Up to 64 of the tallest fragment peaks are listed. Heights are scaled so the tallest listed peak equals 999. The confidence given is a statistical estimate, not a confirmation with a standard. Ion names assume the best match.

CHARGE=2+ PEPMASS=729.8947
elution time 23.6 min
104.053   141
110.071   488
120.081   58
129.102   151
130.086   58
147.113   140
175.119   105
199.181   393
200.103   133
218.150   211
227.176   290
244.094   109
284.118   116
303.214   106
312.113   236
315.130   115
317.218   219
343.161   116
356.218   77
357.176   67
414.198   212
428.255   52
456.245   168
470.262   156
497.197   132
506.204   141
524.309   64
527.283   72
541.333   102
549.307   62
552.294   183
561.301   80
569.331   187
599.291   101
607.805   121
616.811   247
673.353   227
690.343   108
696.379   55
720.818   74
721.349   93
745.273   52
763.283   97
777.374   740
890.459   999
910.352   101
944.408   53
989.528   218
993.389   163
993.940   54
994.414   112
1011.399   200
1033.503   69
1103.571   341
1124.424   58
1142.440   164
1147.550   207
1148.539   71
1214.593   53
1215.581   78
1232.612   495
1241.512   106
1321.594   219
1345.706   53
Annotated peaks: y1 +R at 175.119, y2 +K at 303.214, y4 +EE at 561.301, y5 +E at 690.343, y6 +S at 777.374, y7 +I at 890.459, y8 +V at 989.528, y9 +N at 1103.571, y9^2+ at 552.294, y10 +E at 1232.612, y10^2+ at 616.811, y11 +L at 1345.706, y11^2+ at 673.353, b2 +IL at 227.176, b3 +E at 356.218, b4 +N at 470.262, b5 +V at 569.331, y10-H2O at 1214.593, y10-NH3 at 1215.581, y10-H2O^2+ at 607.805, a2 at 199.181, a5 at 541.333, int(EN) at 244.094, int(ENV) at 343.161, int(LEN) at 357.176, int(LENV) at 456.245
Shortlist:
1) ILENVISEEEKR [99%]
PTMs: none
Error: +1.6 ppm
Matched intensity: 55%
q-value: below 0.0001
Source protein: RNA polymerase, sigma 54 subunit, RpoN (Celly_1832, F0RC21)
Residues: 430-441
Taxon: Cellulophaga lytica

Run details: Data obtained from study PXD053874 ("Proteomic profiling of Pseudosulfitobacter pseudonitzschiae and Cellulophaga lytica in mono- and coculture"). The study's record names Cellulophaga lytica and Pseudosulfitobacter pseudonitzschiae. Conditions of this sample: material: cells from agar colonies; medium: RMAR agar (1.2% agar). Peptides were generated by digestion with trypsin. Recorded with HCD fragmentation (instrument: Orbitrap Exploris 480).